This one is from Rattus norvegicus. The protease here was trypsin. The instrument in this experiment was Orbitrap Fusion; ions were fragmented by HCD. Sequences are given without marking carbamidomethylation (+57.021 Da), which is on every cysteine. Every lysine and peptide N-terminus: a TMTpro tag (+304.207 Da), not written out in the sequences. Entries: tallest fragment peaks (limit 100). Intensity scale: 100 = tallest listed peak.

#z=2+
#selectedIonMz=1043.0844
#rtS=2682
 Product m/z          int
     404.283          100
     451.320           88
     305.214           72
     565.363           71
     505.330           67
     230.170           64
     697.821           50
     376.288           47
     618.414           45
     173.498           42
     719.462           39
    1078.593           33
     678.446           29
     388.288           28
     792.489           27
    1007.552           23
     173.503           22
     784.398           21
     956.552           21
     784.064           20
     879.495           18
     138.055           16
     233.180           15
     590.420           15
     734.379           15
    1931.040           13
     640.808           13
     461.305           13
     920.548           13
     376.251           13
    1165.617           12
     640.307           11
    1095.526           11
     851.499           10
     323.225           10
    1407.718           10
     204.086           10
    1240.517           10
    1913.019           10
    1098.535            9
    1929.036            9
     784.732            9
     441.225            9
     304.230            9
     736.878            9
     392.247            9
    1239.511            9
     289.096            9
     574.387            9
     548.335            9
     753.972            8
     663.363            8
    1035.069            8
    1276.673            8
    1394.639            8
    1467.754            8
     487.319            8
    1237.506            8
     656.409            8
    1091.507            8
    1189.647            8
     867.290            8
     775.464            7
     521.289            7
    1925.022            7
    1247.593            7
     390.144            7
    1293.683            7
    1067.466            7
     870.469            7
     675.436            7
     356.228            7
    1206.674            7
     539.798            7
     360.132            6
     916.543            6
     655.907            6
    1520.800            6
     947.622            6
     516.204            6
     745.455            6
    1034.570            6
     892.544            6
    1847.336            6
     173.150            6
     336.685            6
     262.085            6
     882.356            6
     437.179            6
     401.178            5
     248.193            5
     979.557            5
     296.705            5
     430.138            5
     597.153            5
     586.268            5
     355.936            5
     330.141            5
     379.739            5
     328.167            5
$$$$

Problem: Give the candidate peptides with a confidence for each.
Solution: VTITCQASQNINK
Probability correct: 99%
Next best: none

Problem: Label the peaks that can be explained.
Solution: y1+ 451.320 | y2+ 565.363 | y3+ 678.446 | y4+ 792.489 | y5+ 920.548 | y8+ 1206.674 | y10+ 1467.754 | y10++ 734.379 | b1+ 404.283 | b2+ 505.330 | b3+ 618.414 | b4+ 719.462 | b5+ 879.495 | b6+ 1007.552 | b7+ 1078.593 | b8+ 1165.617 | b9+ 1293.683 | b10+ 1407.718 | b11+ 1520.800 | y2-NH3+ 548.335 | y4-NH3+ 775.464 | y8-NH3+ 1189.647 | b2-H2O+ 487.319 | a1+ 376.288 | a3+ 590.420 | a5+ 851.499 | a6+ 979.557 | parent-NH3++ 1034.570 | internal-TC 262.085 | internal-CQ 289.096 | internal-SQN 330.141 | internal-CQA 360.132 | internal-TCQ 390.144 | internal-ASQN 401.178 | cleaved tag 305.214 | parent-NH3++ M+1 1035.069

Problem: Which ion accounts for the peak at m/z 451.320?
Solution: Ion y1+ is the peak at m/z 451.320: the last residue (K), charge 1+.

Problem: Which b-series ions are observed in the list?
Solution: b1, b2, b3, b4, b5, b6, b7, b8, b9, b10 and b11.